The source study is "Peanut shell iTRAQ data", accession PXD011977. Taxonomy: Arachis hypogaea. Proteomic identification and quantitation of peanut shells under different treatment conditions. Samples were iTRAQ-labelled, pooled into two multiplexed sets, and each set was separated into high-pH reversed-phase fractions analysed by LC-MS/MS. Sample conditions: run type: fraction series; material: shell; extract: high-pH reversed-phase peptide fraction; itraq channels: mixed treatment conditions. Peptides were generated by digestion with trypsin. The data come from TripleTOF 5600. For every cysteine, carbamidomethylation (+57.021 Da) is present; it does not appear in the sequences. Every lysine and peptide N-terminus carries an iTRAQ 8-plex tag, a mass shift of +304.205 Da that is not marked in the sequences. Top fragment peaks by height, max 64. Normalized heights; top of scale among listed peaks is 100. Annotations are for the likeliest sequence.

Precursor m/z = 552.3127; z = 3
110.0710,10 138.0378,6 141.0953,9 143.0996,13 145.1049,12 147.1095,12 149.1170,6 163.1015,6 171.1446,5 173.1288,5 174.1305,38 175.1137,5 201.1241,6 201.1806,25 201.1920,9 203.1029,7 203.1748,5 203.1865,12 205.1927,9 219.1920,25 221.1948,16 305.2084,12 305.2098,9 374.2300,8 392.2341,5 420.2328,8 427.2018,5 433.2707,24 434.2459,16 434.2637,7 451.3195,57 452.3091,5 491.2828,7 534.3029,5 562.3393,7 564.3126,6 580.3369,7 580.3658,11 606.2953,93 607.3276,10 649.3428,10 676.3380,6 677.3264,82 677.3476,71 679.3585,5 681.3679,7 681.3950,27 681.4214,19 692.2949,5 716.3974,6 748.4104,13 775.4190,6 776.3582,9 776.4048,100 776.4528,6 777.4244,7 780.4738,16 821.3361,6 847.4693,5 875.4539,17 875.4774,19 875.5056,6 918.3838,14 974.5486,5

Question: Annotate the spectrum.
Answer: 776.4048 -> b(5)+, 606.2953 -> b(3)+, 677.3476 -> b(4)+, 451.3195 -> y(1)+, 681.4214 -> y(3)+, 875.4774 -> b(6)+, 780.4738 -> y(4)+, 580.3658 -> y(2)+, 491.2828 -> b(2)+, 434.2637 -> b(1)+, 562.3393 -> y(2)-H2O+, 201.1241 -> internal-VT, 974.5486 -> b(7)+, 173.1288 -> internal-VT-CO

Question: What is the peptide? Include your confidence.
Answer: EGDAVVVTEK (very strong)

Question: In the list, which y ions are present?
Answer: y1, y2, y3 and y4.